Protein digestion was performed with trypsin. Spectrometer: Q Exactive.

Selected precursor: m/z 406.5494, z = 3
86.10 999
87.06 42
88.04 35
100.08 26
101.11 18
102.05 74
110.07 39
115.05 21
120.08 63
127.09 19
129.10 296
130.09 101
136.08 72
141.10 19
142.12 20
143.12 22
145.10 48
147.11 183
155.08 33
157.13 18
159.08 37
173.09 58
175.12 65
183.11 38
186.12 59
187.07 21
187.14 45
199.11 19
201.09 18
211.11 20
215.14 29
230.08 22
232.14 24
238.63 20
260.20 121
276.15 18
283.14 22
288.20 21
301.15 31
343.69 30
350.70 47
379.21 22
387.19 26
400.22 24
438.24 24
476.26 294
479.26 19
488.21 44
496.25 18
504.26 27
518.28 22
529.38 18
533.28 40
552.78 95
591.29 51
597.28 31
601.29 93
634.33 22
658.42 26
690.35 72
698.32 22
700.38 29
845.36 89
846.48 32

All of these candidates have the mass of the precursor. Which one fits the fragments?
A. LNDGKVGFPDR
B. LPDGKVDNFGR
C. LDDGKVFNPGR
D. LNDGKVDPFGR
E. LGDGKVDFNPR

D, which is LNDGKVDPFGR. b and y ion matches: 5 for A, 4 for B, 3 for C, 9 for D and 4 for E.

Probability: 90%
Could also be: LTRDDIEDLK (5%)
Peak labels under the best match: 86.10 L/I immonium; 87.06 N immonium; 88.04 D immonium; 101.11 K immonium; 120.08 F immonium; 175.12 y1; 186.12 int GK; 211.11 b2-17; 230.08 int ND; 232.14 y2; 238.63 y4^2; 301.15 int DGK; 379.21 y3; 400.22 int DGKV; 438.24 y8^2; 476.26 y4; 552.78 y10^2; 591.29 y5; 690.35 y6